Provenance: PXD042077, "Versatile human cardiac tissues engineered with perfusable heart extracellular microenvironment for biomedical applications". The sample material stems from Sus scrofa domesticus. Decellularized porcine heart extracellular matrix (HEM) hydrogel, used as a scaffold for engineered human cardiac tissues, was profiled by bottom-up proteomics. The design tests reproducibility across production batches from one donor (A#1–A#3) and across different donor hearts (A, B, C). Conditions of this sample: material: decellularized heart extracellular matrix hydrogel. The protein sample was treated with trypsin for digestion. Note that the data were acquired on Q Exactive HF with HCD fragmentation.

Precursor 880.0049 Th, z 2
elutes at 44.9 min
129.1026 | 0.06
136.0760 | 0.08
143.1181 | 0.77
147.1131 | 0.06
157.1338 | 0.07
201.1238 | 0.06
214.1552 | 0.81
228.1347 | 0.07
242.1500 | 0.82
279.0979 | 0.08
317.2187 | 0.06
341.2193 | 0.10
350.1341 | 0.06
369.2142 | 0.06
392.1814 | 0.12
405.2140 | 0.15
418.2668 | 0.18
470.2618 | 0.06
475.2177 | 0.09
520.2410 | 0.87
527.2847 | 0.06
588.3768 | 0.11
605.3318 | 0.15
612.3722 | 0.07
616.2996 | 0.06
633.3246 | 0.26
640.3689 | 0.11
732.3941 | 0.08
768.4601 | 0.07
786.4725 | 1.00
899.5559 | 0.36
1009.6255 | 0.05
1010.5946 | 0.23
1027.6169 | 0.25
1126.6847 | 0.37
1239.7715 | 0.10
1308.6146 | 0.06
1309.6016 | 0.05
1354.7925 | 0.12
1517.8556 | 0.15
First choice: [Carbamidomethyl]-LAYDIVQLPTGLTGIK - more likely than not
Precursor neutral mass: 1757.995 Da
Fragment matches: 786.4725 is y8 | 520.2410 is b4 | 242.1500 is b2 | 214.1552 is a2 | 143.1181 is a1 | 1126.6847 is y11 | 899.5559 is y9 | 633.3246 is b5 | 1027.6169 is y10 | 1010.5946 is y10-NH3 | 418.2668 is y4 | 1517.8556 is y14 | 605.3318 is a5 | 405.2140 is b3 | 1354.7925 is y13 | 392.1814 is int YDI | 588.3768 is y6 | 1239.7715 is y12 | 341.2193 is int IVQ | 732.3941 is b6 | 279.0979 is int YD | 136.0760 is Y immonium | 228.1347 is int VQ | 768.4601 is y8-H2O | 317.2187 is y3 | 147.1131 is y1 | 369.2142 is int LPTG | 350.1341 is int AYD | 129.1026 is y1-H2O | 470.2618 is int PTGLT | 527.2847 is int PTGLTG